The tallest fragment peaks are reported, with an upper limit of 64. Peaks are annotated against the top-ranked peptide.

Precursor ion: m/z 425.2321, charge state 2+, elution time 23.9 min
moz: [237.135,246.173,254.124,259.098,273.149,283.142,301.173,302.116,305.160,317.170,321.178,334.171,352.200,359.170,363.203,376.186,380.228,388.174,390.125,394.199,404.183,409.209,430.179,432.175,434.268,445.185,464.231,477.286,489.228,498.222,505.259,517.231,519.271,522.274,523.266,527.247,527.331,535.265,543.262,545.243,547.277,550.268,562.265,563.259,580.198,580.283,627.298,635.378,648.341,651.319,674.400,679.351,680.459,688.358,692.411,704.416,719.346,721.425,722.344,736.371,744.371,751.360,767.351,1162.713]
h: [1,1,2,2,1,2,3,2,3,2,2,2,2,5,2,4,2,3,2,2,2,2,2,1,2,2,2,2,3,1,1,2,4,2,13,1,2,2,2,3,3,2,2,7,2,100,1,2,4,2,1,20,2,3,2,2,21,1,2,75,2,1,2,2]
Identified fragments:
- y_5, 580.283
- y_7, 736.371
- y_7-NH3, 719.346
- y_6, 679.351
- y_4, 523.266
- y_5-NH3, 563.259
- y_3-NH3, 359.170
- y_5-H2O, 562.265
- y_4-H2O, 505.259
First choice: LGVGFSNR
Assignment confidence: very high, 99%
Monoisotopic mass: 848.4505 Da
Mass error: -0.9 ppm
Species: Flavobacterium johnsoniae
Neutral mass: 848.450 Da
Order not fixed by the main ion series: F5-R8

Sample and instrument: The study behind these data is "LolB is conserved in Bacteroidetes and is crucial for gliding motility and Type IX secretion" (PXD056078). Sample species: Flavobacterium johnsoniae. The proteins underwent trypsin digestion. These spectra were measured on timsTOF Pro.